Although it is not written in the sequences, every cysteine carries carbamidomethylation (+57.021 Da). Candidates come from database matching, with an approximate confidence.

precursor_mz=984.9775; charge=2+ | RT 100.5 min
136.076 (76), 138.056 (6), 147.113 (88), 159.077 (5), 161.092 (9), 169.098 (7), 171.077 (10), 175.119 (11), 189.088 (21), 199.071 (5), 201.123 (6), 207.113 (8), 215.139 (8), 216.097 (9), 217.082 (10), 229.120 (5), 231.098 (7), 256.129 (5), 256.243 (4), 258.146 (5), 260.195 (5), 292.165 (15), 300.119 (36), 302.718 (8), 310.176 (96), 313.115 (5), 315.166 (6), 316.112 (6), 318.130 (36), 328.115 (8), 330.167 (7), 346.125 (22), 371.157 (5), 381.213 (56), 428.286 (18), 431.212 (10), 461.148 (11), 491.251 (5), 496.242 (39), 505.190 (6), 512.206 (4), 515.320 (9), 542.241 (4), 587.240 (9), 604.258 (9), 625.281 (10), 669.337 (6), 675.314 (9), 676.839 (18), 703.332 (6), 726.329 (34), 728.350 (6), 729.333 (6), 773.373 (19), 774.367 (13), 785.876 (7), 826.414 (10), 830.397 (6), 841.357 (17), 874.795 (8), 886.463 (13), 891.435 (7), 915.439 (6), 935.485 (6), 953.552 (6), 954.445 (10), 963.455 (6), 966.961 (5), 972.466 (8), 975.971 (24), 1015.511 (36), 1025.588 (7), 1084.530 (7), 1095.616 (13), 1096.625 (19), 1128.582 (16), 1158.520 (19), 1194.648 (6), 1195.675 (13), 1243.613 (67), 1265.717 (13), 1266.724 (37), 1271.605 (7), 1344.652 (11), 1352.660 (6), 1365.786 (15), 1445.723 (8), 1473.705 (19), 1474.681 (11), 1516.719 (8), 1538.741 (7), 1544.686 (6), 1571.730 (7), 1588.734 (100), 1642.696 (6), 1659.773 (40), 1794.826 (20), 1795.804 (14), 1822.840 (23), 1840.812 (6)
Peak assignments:
mz,ion
147.113,y1
310.176,y2
381.213,y3
496.242,y4
625.281,y5
726.329,y6
841.357,y7
954.445,y8
542.241,y9++
1352.660,y11
676.839,y11++
1538.741,y13
826.414,y14++
189.088,b2
318.130,b3
431.212,b4
773.373,b7
886.463,b8
1015.511,b9
1128.582,b10
1243.613,b11
1344.652,b12
1473.705,b13
1588.734,b14
1659.773,b15
830.397,b15++
1822.840,b16
292.165,y2-H2O
171.077,b2-H2O
300.119,b3-H2O
728.350,b13-H2O++
1571.730,b14-NH3
785.876,b14-H2O++
161.092,a2
975.971,prec-H2O++
199.071,int SE-H2O
201.123,int LD-CO
217.082,int SE
229.120,int LD
231.098,int TE
316.112,int EDA
328.115,int DTE-H2O
330.167,int SEI
346.125,int DTE
461.148,int DTED
136.076,Y immonium
Best hit: TSEIADRIELDTEDAYK [0.99]
Mass error: +4.1 ppm; Bonds covered: 14 of 16; Protein: Fatty acid synthase (fasn-1, P91871); Protein positions: 1023-1039; Observed mass: 1967.940 Da; Residues whose order the peaks leave open: T1-S2, A5-D6

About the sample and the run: The study covers Caenorhabditis elegans and Homo sapiens. Digestion enzyme: trypsin. The mass spectrometer used was Q Exactive HF, with HCD as the fragmentation method.